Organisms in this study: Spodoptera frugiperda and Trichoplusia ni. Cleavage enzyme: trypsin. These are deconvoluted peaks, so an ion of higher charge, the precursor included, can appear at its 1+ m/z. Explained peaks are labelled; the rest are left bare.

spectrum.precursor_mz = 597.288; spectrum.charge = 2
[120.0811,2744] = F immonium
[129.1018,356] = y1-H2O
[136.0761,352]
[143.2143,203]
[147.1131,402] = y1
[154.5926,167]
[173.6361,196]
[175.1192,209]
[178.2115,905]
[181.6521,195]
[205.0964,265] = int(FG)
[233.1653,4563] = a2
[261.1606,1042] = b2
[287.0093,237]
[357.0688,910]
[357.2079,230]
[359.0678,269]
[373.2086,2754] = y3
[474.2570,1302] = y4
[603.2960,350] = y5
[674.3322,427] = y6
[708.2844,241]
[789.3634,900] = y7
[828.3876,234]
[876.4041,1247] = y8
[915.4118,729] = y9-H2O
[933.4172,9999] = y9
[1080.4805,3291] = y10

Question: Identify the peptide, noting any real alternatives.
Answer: LFGSDAETPEK, 99%

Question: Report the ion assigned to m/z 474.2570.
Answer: m/z 474.2570 is identified as y4, representing the last 4 residues (TPEK), charge 1+.